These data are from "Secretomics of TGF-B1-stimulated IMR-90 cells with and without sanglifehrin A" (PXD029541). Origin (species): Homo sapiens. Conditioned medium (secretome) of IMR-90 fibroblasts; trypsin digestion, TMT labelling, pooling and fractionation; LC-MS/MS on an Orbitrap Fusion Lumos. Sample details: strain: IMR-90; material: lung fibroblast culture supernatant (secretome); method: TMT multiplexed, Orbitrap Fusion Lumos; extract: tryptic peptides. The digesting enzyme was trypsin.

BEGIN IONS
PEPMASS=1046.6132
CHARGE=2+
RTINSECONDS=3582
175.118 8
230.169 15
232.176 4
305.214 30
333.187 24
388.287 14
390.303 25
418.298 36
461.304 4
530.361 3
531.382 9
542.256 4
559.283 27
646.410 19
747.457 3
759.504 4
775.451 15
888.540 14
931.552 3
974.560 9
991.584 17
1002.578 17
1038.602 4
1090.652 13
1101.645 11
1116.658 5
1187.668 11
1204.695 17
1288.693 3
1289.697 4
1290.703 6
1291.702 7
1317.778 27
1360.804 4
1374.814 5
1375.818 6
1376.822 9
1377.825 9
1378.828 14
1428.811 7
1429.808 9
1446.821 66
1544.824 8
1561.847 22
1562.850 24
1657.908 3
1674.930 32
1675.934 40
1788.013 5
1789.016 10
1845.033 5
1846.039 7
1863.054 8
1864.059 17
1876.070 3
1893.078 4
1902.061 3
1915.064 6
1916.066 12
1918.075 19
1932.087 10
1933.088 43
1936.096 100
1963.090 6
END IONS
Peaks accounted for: y10 = 1446.821; y12 iso1 = 1675.934; b1 = 418.298; y12 = 1674.930; whole tag = 305.214; y9 = 1317.778; y5 = 559.283; a1 = 390.303; y11 iso1 = 1562.850; y3 = 333.187; y11 = 1561.847; b3 = 646.410; b6 = 1002.578; y6 = 991.584; y8 = 1204.695; b4 = 775.451; b5 = 888.540; y7 = 1090.652; y8-NH3 = 1187.668; b7 = 1101.645; y10-H2O iso1 = 1429.808; y6-NH3 = 974.560; b2 = 531.382; y11-NH3 = 1544.824; y1 = 175.118; y10-H2O = 1428.811; internal-LNVK[+304.2071] = 759.504; y5-NH3 = 542.256; a4 = 747.457; internal-K[+304.2071]P = 530.361; y12-NH3 = 1657.908
Putative IDs:
1. [+304.2071]-IIDELNVK[+304.2071]PEGTR | almost certain, 99%
Mods: a TMTpro tag on the N-terminus and a TMTpro tag on K8
Chemical formula: C80[13C]14H160N20[15N]4O28
Monoisotopic mass: 2091.2185 Da
Intensity explained: 59%
Backbone bonds with an ion: 10 of 12
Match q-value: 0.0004
From protein: Collagen alpha-3(VI) chain (COL6A3, P12111)
Residues: 862-874
Observed mass: 2091.212 Da